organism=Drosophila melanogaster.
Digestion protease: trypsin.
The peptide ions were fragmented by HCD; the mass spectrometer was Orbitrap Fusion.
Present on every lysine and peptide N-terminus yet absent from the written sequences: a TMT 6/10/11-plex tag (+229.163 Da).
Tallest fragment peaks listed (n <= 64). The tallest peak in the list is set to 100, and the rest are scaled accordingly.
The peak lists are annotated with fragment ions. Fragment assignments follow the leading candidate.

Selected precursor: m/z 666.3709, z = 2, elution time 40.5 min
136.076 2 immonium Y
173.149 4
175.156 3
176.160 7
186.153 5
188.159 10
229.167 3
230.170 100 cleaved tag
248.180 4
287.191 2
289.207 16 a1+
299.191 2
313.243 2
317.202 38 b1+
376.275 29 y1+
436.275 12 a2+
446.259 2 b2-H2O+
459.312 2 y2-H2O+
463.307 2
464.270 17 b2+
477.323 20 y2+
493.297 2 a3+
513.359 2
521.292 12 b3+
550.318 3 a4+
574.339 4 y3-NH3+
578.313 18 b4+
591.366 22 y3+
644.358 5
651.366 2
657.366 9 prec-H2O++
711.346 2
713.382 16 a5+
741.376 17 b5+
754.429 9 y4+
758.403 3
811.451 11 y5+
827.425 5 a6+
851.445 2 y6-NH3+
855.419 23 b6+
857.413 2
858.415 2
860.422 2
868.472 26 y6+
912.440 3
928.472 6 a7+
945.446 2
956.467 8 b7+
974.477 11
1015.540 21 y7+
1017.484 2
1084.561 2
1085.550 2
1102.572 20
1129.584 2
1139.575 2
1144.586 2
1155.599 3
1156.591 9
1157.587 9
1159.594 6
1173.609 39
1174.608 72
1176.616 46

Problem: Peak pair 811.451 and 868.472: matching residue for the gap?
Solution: A residue mass of 57.021, that of glycine (G), matches the observed gap of 57.021.

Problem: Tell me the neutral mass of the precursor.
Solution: The neutral mass is 1330.727 Da, from (m/z − 1.00728) × 2.

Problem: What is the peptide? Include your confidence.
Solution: SFGGYNTK
P(correct): 99%

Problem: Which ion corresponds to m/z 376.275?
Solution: Identity of m/z 376.275: y1+ - the last residue (K), charge 1+.